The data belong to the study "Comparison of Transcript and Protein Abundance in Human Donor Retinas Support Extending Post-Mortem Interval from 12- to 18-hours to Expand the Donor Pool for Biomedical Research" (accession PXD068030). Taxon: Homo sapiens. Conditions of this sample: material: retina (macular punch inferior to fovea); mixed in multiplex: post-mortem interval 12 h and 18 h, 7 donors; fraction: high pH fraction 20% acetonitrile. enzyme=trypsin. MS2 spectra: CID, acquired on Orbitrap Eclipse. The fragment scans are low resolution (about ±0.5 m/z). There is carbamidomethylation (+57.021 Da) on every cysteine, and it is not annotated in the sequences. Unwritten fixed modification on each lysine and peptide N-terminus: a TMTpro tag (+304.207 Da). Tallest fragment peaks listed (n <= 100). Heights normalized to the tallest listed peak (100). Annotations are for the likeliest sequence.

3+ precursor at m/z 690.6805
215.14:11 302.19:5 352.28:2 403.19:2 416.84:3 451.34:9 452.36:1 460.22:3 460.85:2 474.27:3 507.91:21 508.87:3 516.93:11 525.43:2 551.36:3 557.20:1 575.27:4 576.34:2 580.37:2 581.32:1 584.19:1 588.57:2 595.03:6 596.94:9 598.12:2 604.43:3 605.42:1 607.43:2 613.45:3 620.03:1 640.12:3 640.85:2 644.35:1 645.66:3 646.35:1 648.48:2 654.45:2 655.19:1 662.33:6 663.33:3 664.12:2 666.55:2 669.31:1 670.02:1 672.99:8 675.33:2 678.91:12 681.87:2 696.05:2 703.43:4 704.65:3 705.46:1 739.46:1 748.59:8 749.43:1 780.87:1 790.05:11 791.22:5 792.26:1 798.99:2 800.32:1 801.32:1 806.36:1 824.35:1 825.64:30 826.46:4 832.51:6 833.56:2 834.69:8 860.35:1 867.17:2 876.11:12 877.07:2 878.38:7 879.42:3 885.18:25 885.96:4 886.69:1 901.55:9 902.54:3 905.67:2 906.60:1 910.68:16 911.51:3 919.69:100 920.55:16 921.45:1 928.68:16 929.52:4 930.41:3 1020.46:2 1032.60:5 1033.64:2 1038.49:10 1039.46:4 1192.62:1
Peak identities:
215.14  y2 +PV
302.19  y3 +S
474.27  y5 +AT
575.27  y6 +T
662.33  y7 +S
878.38  y9 +SE
1038.49  y10 +C
604.43  b3 +ADL
703.43  b4 +V
832.51  b5 +E
1032.60  b7 +SL
516.93  b7^2
596.94  b8^2 +C
748.59  b11^2 +SES
798.99  b12^2 +T
834.69  b13^2 +A
885.18  b14^2 +T
928.68  b15^2 +S
901.55  b6-H2O
790.05  b12-H2O^2
825.64  b13-H2O^2
876.11  b14-H2O^2
919.69  b15-H2O^2 or b6
605.42  b3 iso1
663.33  y7 iso1
833.56  b5 iso1
879.42  y9 iso1
902.54  b6-H2O iso1
1033.64  b7 iso1
1039.46  y10 iso1
Rank 1: ADLVESLCSESTATSPV (high)
Modifications: only the fixed ones
Formula: C80[13C]7H145N19[15N]2O34S
Precursor error: +1.8 ppm
Backbone bonds with an ion: 11 of 16
Organism: Homo sapiens
Precursor neutral mass: 2069.020 Da
Order not shown by the fragments: A1-L3, S6-L7, S9-E10, P16-V17